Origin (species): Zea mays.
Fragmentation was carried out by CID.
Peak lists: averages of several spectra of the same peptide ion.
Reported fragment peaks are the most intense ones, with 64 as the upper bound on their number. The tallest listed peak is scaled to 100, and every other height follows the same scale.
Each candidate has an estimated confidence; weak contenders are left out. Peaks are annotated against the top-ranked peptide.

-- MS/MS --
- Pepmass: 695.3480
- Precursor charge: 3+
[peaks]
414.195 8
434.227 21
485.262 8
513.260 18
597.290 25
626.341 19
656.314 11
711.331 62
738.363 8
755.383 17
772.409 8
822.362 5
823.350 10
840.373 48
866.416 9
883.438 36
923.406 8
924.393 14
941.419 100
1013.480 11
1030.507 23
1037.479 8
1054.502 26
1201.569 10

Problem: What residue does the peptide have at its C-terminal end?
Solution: Arginine (R)

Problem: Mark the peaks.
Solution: 941.419 is y8, 711.331 is y6, 840.373 is y7, 883.438 is b8, 1054.502 is y9, 597.290 is y5, 1030.507 is b9, 434.227 is y4, 626.341 is b6, 513.260 is b5, 755.383 is b7, 924.393 is y8-NH3, 1013.480 is b9-NH3, 656.314 is y11-H2O^2, 823.350 is y7-NH3, 1201.569 is y10, 866.416 is b8-NH3, 923.406 is y8-H2O, 485.262 is a5, 738.363 is b7-NH3, 1037.479 is y9-NH3, 414.195 is b4, 822.362 is y7-H2O

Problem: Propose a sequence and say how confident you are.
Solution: LNADVLEQFITENYTASR - 99%

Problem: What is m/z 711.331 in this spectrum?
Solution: m/z 711.331 = y6; the last 6 residues (NYTASR), charge 1+.

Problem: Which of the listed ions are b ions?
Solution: b4, b5, b6, b7, b8 and b9.

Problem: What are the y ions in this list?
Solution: y4, y5, y6, y7, y8, y9 and y10.

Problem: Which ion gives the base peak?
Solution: That peak, m/z 941.419, is y8: the last 8 residues (TENYTASR), charge 1+.